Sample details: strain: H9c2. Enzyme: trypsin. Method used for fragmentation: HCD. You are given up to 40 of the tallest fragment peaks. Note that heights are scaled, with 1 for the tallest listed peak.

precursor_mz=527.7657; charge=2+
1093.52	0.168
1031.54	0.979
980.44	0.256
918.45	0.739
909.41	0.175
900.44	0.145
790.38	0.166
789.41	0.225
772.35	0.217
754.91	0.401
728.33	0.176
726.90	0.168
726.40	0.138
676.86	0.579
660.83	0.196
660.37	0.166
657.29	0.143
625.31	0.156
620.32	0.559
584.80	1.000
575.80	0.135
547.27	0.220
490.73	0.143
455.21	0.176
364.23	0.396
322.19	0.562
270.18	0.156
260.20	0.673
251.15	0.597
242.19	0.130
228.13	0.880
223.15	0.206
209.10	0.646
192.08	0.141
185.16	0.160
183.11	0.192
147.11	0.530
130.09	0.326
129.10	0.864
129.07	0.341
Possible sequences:
- LNVAFM[+15.9949]ESK	0.90
Mods: oxidation on M6 | Molecular formula: C46H75N11O15S | Bond coverage: 4 of 8 | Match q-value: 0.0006 | Precursor neutral mass: 1053.517 Da | Order not shown by the fragments: L1-N2, F5-S8
Assignments: 129.10 y1-H2O; 130.09 y1-NH3; 147.11 y1; 228.13 b2; 657.29 y5; 728.33 y6
Likely interfering peptide: AGVLAHLEEERDLK/3 at m/z 527.29, with 129.07 b2; 260.20 y2; 660.37 y5; 789.41 y6; 918.45 y7; 1031.54 y8